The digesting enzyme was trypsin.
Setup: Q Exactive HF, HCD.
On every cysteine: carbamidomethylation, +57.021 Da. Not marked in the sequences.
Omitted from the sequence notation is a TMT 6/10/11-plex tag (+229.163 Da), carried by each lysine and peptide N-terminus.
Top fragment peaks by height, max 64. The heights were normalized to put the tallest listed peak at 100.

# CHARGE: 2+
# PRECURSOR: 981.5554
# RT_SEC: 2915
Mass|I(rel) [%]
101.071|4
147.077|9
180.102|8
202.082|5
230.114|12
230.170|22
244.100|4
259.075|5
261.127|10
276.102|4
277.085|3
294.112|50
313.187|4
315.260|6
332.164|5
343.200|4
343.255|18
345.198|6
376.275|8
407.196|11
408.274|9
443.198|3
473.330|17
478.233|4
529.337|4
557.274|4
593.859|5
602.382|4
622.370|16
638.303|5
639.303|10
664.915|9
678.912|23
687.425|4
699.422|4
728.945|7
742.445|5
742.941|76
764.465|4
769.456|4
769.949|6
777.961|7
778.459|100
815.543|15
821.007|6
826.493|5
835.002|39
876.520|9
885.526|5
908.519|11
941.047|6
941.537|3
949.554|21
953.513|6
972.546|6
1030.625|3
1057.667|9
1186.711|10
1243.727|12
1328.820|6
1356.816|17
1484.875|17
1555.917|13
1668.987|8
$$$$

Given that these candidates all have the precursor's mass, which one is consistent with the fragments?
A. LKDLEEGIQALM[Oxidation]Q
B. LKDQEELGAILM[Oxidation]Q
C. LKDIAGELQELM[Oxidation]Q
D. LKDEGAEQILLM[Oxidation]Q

Answer: A
How many b and y ions match? 20 for A, 10 for B, 10 for C and 10 for D.

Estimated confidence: firm, 99%
Fragment annotation:
- b10²⁺, 778.459
- b9²⁺, 742.941
- y2, 294.112
- b11²⁺, 835.002
- b8²⁺, 678.912
- tag ion, 230.170
- precursor-CH4SO²⁺, 949.554
- b1, 343.255
- b9, 1484.875
- b8, 1356.816
- b7²⁺, 622.370
- b3, 815.543
- b10, 1555.917
- y2-CH4SO, 230.114
- b7, 1243.727
- y3, 407.196
- b12²⁺, 908.519
- b6, 1186.711
- int. LM[Oxidation], 261.127
- b5, 1057.667
- y1, 147.077
- b11, 1668.987
- a8, 1328.820
- a1, 315.260
- precursor-H2O²⁺, 972.546
- b10-NH3²⁺, 769.949
- b6²⁺, 593.859
- int. ALM[Oxidation], 332.164
- b11-NH3²⁺, 826.493
- immonium Q, 101.071
- b10-H2O²⁺, 769.456
- int. IQA, 313.187
- y4, 478.233
- y3-CH4SO, 343.200
- y2-H2O, 276.102
- y2-NH3, 277.085